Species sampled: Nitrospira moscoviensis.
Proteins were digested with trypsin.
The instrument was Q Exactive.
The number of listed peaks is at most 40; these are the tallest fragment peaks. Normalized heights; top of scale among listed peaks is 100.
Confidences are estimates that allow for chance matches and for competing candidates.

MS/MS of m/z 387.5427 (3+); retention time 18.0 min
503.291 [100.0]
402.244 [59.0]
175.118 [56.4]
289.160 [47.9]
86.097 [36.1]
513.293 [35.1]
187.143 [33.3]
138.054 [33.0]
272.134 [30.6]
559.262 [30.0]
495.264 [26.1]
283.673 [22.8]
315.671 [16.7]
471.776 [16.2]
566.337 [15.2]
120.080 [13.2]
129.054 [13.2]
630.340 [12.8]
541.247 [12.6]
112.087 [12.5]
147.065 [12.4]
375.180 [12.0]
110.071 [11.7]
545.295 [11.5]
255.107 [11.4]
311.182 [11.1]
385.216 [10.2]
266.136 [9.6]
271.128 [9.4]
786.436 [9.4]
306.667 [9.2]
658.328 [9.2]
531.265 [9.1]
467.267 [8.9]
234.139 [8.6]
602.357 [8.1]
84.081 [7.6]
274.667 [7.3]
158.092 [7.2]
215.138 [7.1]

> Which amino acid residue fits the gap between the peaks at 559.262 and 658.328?
A residue mass of 99.068, that of valine (V), matches the observed gap of 99.066.

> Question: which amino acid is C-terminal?
That is arginine (R).

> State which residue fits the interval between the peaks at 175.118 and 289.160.
The spacing comes out at 114.042. That corresponds to asparagine (N), residue mass 114.043.

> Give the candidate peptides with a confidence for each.
AM[Oxidation]RPSVTLNR
Confidence in the match: 99%

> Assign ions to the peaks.
L/I immonium = 86.097; R-NH3 immonium = 112.087; y1-NH3 = 158.092; y1 = 175.118; internal-TL-CO = 187.143; internal-TL = 215.138; b5-H2O++ = 271.128; y2-NH3 = 272.134; y2 = 289.160; b3-CH4SO = 311.182; b3 = 375.180; y3-NH3 = 385.216; y3 = 402.244; y8++ = 471.776; b5-CH4SO = 495.264; y4 = 503.291; y9-CH4SO++ = 513.293; a5 = 531.265; b5-H2O = 541.247; y9++ = 545.295; b5 = 559.262; y5 = 602.357; a6 = 630.340; b6 = 658.328; y7 = 786.436

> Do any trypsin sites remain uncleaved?
Missed cleavages: none.

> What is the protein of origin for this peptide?
Isocitrate dehydrogenase [NADP] (idh, A0A0K2G8E9), residues 727 to 736.

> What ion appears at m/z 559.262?
The annotation at m/z 559.262 is b5, which stands for the first 5 residues (AMRPS), charge 1+.